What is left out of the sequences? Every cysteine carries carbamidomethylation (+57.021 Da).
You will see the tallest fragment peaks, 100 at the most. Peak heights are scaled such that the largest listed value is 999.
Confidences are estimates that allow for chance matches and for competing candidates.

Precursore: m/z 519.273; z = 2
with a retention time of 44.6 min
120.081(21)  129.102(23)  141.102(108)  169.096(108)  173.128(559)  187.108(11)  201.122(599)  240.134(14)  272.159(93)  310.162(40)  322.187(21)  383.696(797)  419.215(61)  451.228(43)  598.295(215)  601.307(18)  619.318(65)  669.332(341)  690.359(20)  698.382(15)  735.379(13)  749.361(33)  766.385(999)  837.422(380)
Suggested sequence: SLAPAFERF (prob. 99%)
Modified residues: none; Elemental formula: C49H72N12O13; Calculated monoisotopic mass: 1036.5342 Da; Share of listed intensity explained: 96%; Taxon: Homo sapiens; Order taken from the database: S1-L2, R8-F9
Fragment annotation:
  766.39 y6
  383.70 y6^2
  201.12 b2
  173.13 a2
  837.42 y7
  669.33 y5
  598.30 y4
  169.10 int AP
  141.10 int AP-CO
  272.16 b3
  419.22 y7^2
  451.23 y3
  749.36 y6-NH3
  120.08 F immonium
  322.19 y2
  601.31 int PAFER
  240.13 int APA

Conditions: This one is from Homo sapiens. MS2 fragmentation method: HCD.